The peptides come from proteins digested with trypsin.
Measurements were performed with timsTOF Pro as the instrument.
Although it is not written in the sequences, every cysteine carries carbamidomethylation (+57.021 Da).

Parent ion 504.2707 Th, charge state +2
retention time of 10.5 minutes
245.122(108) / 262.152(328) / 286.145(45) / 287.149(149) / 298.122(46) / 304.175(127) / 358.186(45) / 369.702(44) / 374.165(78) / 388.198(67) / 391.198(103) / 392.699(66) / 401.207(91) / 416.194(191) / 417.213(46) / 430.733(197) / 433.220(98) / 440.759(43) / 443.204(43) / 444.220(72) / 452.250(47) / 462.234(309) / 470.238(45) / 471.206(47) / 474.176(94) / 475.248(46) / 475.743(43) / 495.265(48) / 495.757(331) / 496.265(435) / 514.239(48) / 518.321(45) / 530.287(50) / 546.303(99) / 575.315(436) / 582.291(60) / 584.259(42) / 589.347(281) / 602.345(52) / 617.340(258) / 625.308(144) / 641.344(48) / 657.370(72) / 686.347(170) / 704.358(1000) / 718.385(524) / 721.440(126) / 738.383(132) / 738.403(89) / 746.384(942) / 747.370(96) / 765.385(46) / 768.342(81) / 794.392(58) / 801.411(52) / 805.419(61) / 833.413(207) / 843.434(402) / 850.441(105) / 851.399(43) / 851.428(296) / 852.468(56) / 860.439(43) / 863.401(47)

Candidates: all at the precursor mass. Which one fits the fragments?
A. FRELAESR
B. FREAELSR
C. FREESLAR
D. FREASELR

A fits best.

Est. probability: 0.99
Peak annotations:
  262.152 y2 +SR
  391.198 y3 +E
  462.234 y4 +A
  575.315 y5 +L
  704.358 y6 +E
  430.733 y7(2+) +R
  304.175 b2 +FR
  433.220 b3 +E
  546.303 b4 +L
  617.340 b5 +A
  746.384 b6 +E
  833.413 b7 +S
  417.213 b7(2+)
  245.122 y2-NH3
  374.165 y3-NH3
  444.220 y4-H2O
  686.347 y6-H2O
  843.434 y7-NH3
  287.149 b2-NH3
  416.194 b3-NH3
  589.347 a5
  718.385 a6
  805.419 a7
  495.265 p-H2O(2+)
  495.757 p-NH3(2+)
  401.207 internal LAES